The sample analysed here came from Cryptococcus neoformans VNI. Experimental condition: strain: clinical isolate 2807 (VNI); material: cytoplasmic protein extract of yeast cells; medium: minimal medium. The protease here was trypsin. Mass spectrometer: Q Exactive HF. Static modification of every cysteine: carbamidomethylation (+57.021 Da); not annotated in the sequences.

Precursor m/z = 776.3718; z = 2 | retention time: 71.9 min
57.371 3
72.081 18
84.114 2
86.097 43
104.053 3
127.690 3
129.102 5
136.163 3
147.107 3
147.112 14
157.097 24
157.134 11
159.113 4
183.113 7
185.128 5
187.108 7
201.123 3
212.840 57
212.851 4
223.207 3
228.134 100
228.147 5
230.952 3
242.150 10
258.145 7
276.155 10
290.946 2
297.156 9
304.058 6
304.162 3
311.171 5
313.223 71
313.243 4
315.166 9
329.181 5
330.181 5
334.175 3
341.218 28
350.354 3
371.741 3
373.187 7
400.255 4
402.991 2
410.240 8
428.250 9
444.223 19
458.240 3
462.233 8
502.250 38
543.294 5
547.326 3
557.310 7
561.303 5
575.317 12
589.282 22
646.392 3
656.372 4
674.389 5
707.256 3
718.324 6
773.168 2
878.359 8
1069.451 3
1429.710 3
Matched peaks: immonium V (72.08) | immonium L/I (86.10) | a2 (129.10) | y1 (147.11) | b2 (157.10) | internal AI-28 (157.13) | internal IS-18 (183.11) | internal AI (185.13) | internal IS (201.12) | b3 (228.13) | internal GAI (242.15) | y2-18 (258.15) | y2 (276.16) | a4 (313.22) | internal GAIS (329.18) | internal SFV (334.18) | b4 (341.22) | a5 (400.26) | b5-18 (410.24) | b5 (428.25) | y4 (502.25) | a6 (547.33) | b6-18 (557.31) | b6 (575.32) | y5 (589.28) | a7 (646.39) | b7-18 (656.37) | b7 (674.39) | y6 (718.32) | y7 (878.36)
Best hit: VGAISFVCESPEEK
Confidence in the match: 99%
Mods: only the fixed ones
Formula: C67H106N16O24S
Matched intensity: 70%
From protein: Aspartate aminotransferase (CNAG_06088, J9W2G0)
Residues: 287-300
Taxon: Cryptococcus neoformans
Neutral mass: 1550.729 Da
Residues whose order the peaks leave open: V1-G2, P11-E12